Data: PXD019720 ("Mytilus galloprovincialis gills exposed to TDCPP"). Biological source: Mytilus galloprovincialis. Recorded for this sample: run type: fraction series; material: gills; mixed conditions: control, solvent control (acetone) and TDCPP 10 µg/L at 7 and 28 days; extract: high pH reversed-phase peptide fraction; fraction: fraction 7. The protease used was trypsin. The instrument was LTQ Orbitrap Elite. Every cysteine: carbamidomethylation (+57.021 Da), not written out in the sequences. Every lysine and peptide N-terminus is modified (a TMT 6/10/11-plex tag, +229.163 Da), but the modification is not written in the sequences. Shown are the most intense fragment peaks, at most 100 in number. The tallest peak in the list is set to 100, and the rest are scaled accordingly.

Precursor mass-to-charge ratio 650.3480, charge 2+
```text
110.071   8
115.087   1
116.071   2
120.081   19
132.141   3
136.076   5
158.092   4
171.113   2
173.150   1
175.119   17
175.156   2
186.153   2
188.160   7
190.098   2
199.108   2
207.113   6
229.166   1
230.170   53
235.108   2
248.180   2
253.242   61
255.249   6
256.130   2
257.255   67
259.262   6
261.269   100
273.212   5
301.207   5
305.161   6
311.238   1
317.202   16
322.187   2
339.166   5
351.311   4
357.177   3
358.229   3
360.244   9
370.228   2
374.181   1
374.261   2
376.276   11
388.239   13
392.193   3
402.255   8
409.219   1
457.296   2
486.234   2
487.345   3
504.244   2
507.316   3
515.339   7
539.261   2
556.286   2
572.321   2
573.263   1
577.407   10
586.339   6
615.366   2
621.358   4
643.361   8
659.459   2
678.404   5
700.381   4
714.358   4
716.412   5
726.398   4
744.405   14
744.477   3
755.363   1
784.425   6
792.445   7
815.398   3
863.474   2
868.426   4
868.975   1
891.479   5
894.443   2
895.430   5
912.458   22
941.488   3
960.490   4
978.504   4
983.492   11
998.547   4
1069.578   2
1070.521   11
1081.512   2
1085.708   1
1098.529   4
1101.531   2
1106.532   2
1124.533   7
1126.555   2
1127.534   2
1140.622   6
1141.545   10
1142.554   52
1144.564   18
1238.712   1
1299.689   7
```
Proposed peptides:
  SAPTGTFSFR - firm, 99%
Mods: only the fixed ones
Elemental formula: C56[13C]4H91N14[15N]O17
Organism: Mytilus galloprovincialis
Neutral mass: 1298.681 Da
Peaks accounted for: whole tag (230.170); y8 (912.458); imm. F (120.081); y1 (175.119); b1 (317.202); b6 (744.405); b2 (388.239); y9 (983.492); a2 (360.244); b5 (643.361); parent (1299.689); y2-NH3 (305.161); b4 (586.339); y8-NH3 (895.430); a6 (716.412); b7 (891.479); y6 (714.358); b8-H2O (960.490); b6-H2O (726.398); b8 (978.504); y1-NH3 (158.092); y7 (815.398); y3-NH3 (392.193); int. PTGT (357.177); a3 (457.296); y4-NH3 (539.261); y2 (322.187); y8-H2O (894.443); int. PTG (256.130); y4 (556.286); b2-H2O (370.228); a5 (615.366); int. PTGTF (504.244); y3 (409.219)
Likely interfering peptide: ATLYNMK, charge 2, m/z 649.88; its peaks: y1 (376.276); b2 (402.255); y2 (507.316); b3 (515.339); y3 (621.358); b4 (678.404); y4 (784.425); b5 (792.445); y6 (998.547)